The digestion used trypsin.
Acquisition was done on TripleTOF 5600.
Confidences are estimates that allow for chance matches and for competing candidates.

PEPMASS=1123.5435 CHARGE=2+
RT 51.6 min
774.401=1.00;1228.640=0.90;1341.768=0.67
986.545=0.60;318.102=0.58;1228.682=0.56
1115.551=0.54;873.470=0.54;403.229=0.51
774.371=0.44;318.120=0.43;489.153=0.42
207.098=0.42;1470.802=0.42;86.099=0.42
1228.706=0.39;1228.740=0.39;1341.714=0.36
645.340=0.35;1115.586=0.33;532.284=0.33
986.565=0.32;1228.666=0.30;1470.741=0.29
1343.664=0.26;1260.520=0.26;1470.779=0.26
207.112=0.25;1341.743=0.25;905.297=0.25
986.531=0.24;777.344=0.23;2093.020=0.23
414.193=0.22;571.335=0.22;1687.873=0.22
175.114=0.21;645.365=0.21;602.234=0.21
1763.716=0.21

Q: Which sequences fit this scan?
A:
* ADMVDDEEILELVELEVRE (confidence 99%)

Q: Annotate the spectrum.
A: 403.229 y3+ | 645.365 y5+ | 774.401 y6+ | 873.470 y7+ | 986.545 y8+ | 1115.586 y9+ | 1228.682 y10+ | 1341.768 y11+ | 1470.802 y12+ | 1260.520 b11+ | 86.099 imm(L/I)

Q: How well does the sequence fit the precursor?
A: By calculation the m/z is 1123.5409, which means an error of +2.4 ppm.